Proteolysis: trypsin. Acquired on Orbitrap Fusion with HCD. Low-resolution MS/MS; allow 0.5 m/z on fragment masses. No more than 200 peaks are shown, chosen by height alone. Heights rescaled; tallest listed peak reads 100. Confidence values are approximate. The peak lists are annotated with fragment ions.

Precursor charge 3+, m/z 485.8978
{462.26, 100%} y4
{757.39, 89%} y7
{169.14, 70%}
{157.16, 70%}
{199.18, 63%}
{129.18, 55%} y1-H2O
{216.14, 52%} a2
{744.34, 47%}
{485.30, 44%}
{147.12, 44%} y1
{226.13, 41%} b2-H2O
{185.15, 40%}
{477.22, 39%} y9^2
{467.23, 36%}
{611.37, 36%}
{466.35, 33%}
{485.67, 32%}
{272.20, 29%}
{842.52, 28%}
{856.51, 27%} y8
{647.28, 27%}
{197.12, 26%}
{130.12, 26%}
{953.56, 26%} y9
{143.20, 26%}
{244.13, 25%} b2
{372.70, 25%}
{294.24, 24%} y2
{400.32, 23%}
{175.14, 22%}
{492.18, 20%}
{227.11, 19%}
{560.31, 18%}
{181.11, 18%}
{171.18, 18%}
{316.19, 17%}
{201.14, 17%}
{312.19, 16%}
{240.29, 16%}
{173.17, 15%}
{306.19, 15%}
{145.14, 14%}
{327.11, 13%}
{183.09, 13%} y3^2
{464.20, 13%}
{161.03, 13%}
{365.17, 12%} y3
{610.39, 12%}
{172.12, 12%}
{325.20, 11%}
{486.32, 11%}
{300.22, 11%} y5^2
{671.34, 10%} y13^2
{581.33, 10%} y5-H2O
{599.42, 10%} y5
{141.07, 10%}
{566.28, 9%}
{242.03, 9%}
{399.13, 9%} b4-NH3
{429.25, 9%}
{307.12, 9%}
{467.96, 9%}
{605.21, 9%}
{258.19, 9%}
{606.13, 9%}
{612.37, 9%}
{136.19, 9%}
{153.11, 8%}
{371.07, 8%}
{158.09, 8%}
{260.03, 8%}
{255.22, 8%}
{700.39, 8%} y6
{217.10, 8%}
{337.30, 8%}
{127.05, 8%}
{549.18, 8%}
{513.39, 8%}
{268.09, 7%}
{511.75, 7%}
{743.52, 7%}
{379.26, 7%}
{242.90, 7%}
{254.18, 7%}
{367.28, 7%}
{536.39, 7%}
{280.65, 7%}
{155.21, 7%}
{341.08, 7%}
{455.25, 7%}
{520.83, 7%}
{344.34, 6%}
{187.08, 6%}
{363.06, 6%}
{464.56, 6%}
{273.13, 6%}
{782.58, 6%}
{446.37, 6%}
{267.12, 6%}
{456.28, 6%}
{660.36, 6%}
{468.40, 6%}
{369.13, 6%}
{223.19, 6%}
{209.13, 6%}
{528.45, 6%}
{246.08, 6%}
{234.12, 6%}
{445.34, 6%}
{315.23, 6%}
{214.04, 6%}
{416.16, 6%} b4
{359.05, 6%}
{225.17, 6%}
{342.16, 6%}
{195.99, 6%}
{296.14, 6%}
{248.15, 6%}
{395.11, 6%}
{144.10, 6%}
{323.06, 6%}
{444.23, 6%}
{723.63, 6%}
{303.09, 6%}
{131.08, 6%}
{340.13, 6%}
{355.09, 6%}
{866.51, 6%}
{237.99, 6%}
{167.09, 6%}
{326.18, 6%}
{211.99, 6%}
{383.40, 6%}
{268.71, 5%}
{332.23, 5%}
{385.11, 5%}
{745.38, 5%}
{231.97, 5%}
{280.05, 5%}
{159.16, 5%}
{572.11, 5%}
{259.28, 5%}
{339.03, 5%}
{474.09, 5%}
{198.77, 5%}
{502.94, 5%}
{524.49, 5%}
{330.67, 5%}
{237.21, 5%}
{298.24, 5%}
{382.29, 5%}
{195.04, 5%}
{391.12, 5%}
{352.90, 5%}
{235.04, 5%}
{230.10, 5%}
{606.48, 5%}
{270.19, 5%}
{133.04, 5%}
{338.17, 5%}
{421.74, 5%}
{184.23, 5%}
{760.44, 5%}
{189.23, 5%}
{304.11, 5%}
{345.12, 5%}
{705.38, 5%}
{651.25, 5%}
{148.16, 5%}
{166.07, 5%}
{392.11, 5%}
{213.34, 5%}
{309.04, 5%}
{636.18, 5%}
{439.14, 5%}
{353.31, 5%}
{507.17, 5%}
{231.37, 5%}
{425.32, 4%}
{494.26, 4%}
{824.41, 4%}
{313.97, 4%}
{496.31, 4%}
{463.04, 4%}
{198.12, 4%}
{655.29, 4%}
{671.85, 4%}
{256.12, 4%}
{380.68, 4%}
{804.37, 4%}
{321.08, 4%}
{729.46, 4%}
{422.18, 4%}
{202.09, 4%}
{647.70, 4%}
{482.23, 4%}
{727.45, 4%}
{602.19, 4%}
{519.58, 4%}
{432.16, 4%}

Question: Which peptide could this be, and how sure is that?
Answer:
#1 NEDGSPVGTHPAFK | near certain, 99%

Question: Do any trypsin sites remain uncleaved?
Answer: No site was missed.

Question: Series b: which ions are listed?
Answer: b2 and b4.

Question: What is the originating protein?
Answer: Tryptophan synthase beta chain-like PALP domain-containing protein (AB1Y20_009742, A0AB34K5D7), residues 253 to 266.

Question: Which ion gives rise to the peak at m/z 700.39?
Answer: m/z 700.39 is assigned as y6, that is, the last 6 residues (THPAFK), charge 1+.